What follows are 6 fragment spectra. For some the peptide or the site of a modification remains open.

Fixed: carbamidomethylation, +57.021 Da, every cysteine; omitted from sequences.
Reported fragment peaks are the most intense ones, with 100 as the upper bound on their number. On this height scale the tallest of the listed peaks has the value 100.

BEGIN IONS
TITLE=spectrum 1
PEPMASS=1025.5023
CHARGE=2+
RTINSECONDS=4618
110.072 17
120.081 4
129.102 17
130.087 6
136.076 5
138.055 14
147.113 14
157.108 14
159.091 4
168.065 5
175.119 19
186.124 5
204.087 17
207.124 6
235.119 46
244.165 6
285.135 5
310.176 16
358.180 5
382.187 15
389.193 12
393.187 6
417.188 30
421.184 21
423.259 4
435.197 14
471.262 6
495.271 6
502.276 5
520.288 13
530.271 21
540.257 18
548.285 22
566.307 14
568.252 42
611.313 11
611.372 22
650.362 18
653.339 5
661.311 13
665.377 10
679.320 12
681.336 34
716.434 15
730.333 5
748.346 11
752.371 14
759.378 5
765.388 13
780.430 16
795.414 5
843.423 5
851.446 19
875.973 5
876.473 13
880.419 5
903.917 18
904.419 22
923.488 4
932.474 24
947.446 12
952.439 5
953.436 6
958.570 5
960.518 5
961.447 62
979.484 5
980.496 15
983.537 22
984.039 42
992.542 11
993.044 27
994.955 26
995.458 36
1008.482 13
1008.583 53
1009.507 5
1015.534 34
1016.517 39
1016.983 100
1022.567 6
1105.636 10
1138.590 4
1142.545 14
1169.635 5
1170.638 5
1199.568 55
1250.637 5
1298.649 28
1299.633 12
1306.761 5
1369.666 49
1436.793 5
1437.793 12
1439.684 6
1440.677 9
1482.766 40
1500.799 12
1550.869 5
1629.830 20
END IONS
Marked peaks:
175.119,y1
650.362,y5
765.388,y6
880.419,y7
979.484,y8
1142.545,y9
1199.568,y10
1298.649,y11
1369.666,y12
1482.766,y13
1629.830,y14
932.474,y16²⁺
421.184,b4
568.252,b5
681.336,b6
752.371,b7
851.446,b8
157.108,y1-H2O
393.187,a4
540.257,a5
653.339,a6
1016.983,parent-NH3²⁺
382.187,PHF internal
495.271,PHFI internal
566.307,PHFIA internal
665.377,PHFIAV internal
110.072,immonium H
120.081,immonium F
136.076,immonium Y
Potential peptides:
1. GEPHFIAVGYVDDTQFVR, very high, 99%
Mods: none
Error: -2.7 ppm
Residues the ladder does not order: G1-E2, P3-H4, T14-V17

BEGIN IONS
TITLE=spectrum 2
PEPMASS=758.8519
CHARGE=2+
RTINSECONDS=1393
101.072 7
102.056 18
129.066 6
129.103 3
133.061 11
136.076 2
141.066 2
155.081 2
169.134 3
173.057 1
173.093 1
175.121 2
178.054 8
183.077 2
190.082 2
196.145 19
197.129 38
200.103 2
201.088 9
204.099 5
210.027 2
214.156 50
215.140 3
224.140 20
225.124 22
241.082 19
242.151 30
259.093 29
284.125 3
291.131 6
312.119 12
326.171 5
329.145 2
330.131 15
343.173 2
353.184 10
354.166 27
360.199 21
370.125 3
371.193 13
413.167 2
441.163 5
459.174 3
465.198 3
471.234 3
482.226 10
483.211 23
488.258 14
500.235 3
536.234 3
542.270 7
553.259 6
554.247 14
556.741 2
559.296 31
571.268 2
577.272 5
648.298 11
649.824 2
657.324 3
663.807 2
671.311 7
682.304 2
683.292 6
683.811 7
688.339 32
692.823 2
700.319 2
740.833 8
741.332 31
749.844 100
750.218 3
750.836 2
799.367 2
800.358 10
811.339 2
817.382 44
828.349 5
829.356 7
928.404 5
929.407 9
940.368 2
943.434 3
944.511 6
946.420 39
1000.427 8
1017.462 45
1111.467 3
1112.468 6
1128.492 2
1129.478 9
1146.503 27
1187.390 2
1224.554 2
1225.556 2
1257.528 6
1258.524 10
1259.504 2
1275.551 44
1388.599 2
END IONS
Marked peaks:
133.061,y1
204.099,y2
360.199,y3
488.258,y4
559.296,y5
688.339,y6
817.382,y7
946.420,y8
1017.462,y9
1146.503,y10
1275.551,y11
242.151,b2
371.193,b3
500.235,b4
571.268,b5
700.319,b6
829.356,b7
692.823,b12²⁺
343.173,y3-NH3
471.234,y4-NH3
542.270,y5-NH3
671.311,y6-NH3
799.367,y7-H2O
800.358,y7-NH3
928.404,y8-H2O
929.407,y8-NH3
465.198,y8-NH3²⁺
1000.427,y9-NH3
1128.492,y10-H2O
1129.478,y10-NH3
1257.528,y11-H2O
1258.524,y11-NH3
224.140,b2-H2O
225.124,b2-NH3
353.184,b3-H2O
354.166,b3-NH3
482.226,b4-H2O
483.211,b4-NH3
553.259,b5-H2O
554.247,b5-NH3
682.304,b6-H2O
683.292,b6-NH3
811.339,b7-H2O
648.298,b11-H2O²⁺
683.811,b12-H2O²⁺
101.072,a1
214.156,a2
749.844,parent-H2O²⁺
173.093,EA-CO internal
183.077,EA-H2O internal
200.103,AQ internal
201.088,EA internal
241.082,EE-H2O internal
259.093,EE internal
312.119,EEA-H2O internal
329.145,EAQ internal
330.131,EEA internal
459.174,EEAE internal
102.056,immonium E
Potential peptides:
1. QLEEAEEEAQRAN, very high, 99%
Mods: none
Error: +6.0 ppm
Protein: Myosin-9 (MYH9, P35579)
Residues: 1878-1890
Organism: Homo sapiens
Residues the ladder does not order: Q1-L2

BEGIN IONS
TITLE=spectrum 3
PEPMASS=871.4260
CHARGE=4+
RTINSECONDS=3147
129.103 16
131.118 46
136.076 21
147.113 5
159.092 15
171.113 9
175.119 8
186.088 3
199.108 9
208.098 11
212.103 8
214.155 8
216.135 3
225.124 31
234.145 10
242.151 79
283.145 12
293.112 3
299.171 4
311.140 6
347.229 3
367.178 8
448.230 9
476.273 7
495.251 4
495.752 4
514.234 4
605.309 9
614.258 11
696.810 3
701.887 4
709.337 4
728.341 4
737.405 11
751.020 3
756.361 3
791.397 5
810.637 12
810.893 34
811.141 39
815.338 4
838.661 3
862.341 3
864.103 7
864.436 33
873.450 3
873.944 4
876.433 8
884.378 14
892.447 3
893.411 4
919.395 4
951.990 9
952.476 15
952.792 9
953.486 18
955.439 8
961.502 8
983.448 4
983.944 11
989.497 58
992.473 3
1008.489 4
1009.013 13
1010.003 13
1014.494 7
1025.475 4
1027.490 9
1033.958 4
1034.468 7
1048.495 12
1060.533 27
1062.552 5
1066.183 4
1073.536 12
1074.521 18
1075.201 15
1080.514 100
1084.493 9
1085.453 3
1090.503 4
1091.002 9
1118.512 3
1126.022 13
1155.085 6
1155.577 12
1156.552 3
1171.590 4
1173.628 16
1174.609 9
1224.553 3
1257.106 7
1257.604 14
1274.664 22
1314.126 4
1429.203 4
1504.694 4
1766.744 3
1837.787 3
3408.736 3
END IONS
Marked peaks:
147.113,y1
234.145,y2
347.229,y3
476.273,y4
605.309,y5
791.397,y6
892.447,y7
989.497,y8
495.251,y8²⁺
1060.533,y9
1173.628,y10
1274.664,y11
701.887,y12²⁺
129.103,y1-H2O
216.135,y2-H2O
514.234,PTWE internal
756.361,PTWEEL internal
136.076,immonium Y
159.092,immonium W
495.752,y8²⁺ M+1
Potential peptides:
1. [Acetyl]-AEGITFIKFYAPWCGHCKTLAPTWEELSK, high, 90%
Mods: acetylation on the N-terminus
Error: -2.6 ppm
Protein: Thioredoxin domain-containing protein 5 (TXNDC5, Q8NBS9)
Residues: 337-365
Organism: Homo sapiens
Residues the ladder does not order: A1-C17

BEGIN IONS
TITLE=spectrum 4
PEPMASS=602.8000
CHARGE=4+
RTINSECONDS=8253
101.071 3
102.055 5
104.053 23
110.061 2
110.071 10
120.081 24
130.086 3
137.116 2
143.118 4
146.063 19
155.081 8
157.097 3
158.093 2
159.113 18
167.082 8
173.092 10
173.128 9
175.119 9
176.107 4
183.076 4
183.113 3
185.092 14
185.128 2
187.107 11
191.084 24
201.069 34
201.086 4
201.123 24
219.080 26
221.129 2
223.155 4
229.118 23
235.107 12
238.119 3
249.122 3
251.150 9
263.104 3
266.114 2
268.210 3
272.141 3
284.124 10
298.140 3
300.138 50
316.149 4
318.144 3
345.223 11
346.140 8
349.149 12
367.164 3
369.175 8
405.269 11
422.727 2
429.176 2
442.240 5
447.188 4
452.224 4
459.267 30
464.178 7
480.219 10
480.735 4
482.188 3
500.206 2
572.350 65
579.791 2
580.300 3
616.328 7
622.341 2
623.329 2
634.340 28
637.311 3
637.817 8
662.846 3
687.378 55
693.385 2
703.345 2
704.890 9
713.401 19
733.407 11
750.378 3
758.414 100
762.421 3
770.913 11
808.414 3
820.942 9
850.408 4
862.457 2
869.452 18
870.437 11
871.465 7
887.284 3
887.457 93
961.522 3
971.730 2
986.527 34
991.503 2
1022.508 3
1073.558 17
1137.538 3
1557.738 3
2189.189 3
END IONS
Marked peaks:
175.119,y1
345.223,y3
459.267,y4
572.350,y5
687.378,y6
758.414,y7
887.457,y8
986.527,y9
1073.558,y10
158.093,y1-NH3
442.240,y4-NH3
869.452,y8-H2O
870.437,y8-NH3
298.140,SVE-H2O internal
316.149,SVE internal
101.071,immonium Q
102.055,immonium E
Potential peptides:
1. KYEN[Deamidated]ELCLRQSVEADINGLR, low, 60%
2. KYENELCLRQ[Deamidated]SVEADINGLR, very low, 20%
3. KYENELCLRQSVEADINGLR isolated at M+1, very low, 5%
Protein: Keratin, type I cytoskeletal 24 (KRT24, Q2M2I5)
Residues: 233-252
Organism: Homo sapiens

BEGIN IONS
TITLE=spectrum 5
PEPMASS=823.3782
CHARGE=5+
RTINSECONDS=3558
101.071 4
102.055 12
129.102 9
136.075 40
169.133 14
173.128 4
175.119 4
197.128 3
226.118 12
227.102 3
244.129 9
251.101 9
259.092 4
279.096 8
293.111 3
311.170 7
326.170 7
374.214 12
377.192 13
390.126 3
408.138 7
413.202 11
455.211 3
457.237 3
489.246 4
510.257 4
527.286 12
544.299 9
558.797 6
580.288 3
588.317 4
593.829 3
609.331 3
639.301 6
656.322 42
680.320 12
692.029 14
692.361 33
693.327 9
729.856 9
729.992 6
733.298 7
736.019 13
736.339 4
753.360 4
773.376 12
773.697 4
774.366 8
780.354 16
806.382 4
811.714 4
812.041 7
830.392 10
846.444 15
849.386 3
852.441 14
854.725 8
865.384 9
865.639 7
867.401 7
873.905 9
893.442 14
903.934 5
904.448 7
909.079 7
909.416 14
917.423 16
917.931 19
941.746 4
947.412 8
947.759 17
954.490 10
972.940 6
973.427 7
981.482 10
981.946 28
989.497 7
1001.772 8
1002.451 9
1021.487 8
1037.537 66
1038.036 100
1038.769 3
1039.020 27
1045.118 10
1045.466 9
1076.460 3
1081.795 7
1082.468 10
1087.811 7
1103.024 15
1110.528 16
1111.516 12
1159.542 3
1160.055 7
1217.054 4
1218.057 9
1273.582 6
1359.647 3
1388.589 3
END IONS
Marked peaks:
893.442,y8
830.392,y15²⁺
1103.024,y20²⁺
1159.542,y21²⁺
773.376,y21³⁺
1217.054,y22²⁺
811.714,y22³⁺
854.725,y23³⁺
909.079,y24³⁺
947.412,y25³⁺
1001.772,y26³⁺
1087.811,y28³⁺
244.129,b2
527.286,b5
656.322,b6
753.360,b7
377.192,b7²⁺
852.441,b8
981.482,b9
1110.528,b10
1273.582,b11
1388.589,b12
989.497,y9-NH3
558.797,y10-H2O²⁺
226.118,b2-H2O
227.102,b2-NH3
510.257,b5-NH3
639.301,b6-NH3
736.339,b7-NH3
326.170,VEP internal
390.126,EYD-H2O internal
408.138,EYD internal
413.202,PSVE internal
455.211,EPVE internal
733.298,PVEEYD internal
101.071,immonium Q
102.055,immonium E
136.075,immonium Y
812.041,y22³⁺ M+1
909.416,y24³⁺ M+1
Potential peptides:
1. DKPSVEPVEEYDYEDLKESSNSVSN[Deamidated]HQLSGFDQARL, low, 40%
2. DKPSVEPVEEYDYEDLKESSNSVSNHQ[Deamidated]LSGFDQARL, very low, 25%
3. DKPSVEPVEEYDYEDLKESSN[Deamidated]SVSNHQLSGFDQARL, very low, 20%
The fragments leave the site open.
Protein: HBS1-like protein (HBS1L, Q9Y450)
Residues: 46-81
Organism: Homo sapiens

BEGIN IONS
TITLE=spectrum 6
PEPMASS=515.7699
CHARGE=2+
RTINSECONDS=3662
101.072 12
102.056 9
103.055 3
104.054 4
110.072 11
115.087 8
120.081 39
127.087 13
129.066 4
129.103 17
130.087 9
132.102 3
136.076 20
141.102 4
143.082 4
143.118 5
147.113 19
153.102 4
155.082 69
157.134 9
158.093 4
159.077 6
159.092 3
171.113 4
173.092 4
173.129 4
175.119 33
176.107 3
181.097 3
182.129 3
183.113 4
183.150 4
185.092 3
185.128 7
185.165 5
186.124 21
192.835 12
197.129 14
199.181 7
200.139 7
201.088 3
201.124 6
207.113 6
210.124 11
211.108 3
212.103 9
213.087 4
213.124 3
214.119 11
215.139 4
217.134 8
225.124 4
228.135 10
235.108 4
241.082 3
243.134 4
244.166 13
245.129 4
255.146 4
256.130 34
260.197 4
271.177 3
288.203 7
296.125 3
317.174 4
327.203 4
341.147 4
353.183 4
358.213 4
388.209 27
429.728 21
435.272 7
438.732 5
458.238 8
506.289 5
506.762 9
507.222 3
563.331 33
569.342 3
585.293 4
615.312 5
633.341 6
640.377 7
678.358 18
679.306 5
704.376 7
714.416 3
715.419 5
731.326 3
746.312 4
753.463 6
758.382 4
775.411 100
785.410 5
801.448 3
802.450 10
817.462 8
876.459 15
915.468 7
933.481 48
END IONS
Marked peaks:
175.119,y1
288.203,y2
435.272,y3
563.331,y4
678.358,y5
775.411,y6
388.209,y6²⁺
876.459,y7
438.732,y7²⁺
933.481,y8
155.082,b2
256.130,b3
353.183,b4
158.093,y1-NH3
271.177,y2-NH3
758.382,y6-NH3
429.728,y7-H2O²⁺
915.468,y8-H2O
458.238,y8-H2O²⁺
127.087,a2
228.135,a3
506.762,parent-H2O²⁺
159.077,GT internal
185.092,PD-CO internal
213.087,PD internal
341.147,PDQ internal
101.072,immonium Q
120.081,immonium F
Potential peptides:
1. PGTPDQFLR, very high, 99%
Mods: none
Error: +0.9 ppm
Protein: Sulfotransferase 2B1 (SULT2B1, O00204)
Residues: 169-177
Organism: Homo sapiens
Residues the ladder does not order: none

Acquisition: Sample organism: Homo sapiens. How were the ions fragmented? By HCD.